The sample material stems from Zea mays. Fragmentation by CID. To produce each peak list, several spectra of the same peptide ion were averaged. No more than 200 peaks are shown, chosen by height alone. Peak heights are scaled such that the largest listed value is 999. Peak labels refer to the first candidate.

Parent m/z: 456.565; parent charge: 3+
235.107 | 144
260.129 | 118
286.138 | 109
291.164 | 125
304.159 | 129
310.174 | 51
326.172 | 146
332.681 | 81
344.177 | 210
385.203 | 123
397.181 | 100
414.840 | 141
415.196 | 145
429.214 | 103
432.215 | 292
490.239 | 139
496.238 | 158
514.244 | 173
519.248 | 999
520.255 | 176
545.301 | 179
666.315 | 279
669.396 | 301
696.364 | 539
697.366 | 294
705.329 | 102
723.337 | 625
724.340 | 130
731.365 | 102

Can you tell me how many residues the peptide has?
The peptide has 12 residues.

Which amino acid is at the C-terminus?
R (arginine).

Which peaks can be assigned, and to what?
519.25 [y4]; 723.34 [y6]; 432.22 [y3]; 666.32 [y5]; 344.18 [b3]; 520.26 [y4 iso1]; 514.24 [b5-H2O]; 326.17 [b3-H2O]; 235.11 [FS internal]; 724.34 [y6 iso1]; 304.16 [y2]; 260.13 [y4++]; 705.33 [y6-H2O]

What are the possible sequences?
TLETSIGFSQER
Assignment confidence: 0.99